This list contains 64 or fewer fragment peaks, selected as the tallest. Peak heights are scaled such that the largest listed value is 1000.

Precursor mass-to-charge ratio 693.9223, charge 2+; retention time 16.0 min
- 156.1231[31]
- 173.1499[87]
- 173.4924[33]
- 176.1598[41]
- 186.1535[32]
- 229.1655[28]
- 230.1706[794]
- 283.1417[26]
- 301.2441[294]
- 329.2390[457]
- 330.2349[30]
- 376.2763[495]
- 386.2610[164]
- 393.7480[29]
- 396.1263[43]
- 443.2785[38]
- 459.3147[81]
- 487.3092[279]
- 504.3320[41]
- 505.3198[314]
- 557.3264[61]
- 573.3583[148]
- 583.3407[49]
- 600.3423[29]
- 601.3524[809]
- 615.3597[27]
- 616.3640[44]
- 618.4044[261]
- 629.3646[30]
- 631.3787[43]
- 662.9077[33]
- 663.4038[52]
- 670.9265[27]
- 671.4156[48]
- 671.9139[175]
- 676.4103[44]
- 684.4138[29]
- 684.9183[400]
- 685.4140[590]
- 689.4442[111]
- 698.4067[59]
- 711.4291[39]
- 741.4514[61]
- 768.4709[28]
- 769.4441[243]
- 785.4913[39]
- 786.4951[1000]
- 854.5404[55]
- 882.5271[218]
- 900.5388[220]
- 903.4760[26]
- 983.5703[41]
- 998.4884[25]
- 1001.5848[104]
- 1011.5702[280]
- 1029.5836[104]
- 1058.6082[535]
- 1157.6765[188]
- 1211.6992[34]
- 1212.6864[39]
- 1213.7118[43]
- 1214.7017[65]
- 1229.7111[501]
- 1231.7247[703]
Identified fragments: 376.2763 -> y1 | 505.3198 -> y2 | 618.4044 -> y3 | 689.4442 -> y4 | 786.4951 -> y5 | 393.7480 -> y5++ | 900.5388 -> y6 | 1001.5848 -> y7 | 1058.6082 -> y8 | 329.2390 -> b1 | 386.2610 -> b2 | 487.3092 -> b3 | 601.3524 -> b4 | 698.4067 -> b5 | 769.4441 -> b6 | 882.5271 -> b7 | 1011.5702 -> b8 | 983.5703 -> y7-H2O | 583.3407 -> b4-H2O | 301.2441 -> a1 | 459.3147 -> a3 | 573.3583 -> a4 | 741.4514 -> a6 | 684.9183 -> parent-H2O++ | 685.4140 -> parent-NH3++ | 283.1417 -> internal-NPA | 230.1706 -> whole tag
Candidate: [+229.1629]-VGTNPALEK[+229.1629] [0.99]
PTMs: a TMT 6/10/11-plex tag on the N-terminus and a TMT 6/10/11-plex tag on K9
Formula: C56[13C]8H109N13[15N]2O18
Mass error: +1.2 ppm
Bonds covered: 8 of 8
Protein's organism: Chlamydomonas reinhardtii
Neutral mass: 1385.830 Da
Order not shown by the fragments: none

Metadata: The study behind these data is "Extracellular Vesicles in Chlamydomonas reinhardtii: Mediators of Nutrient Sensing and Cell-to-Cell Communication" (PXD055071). Source species: Chlamydomonas reinhardtii. Sample conditions: material: extracellular vesicles from culture medium. Protease used: trypsin. Spectra were acquired by HCD fragmentation; the instrument was Orbitrap Fusion.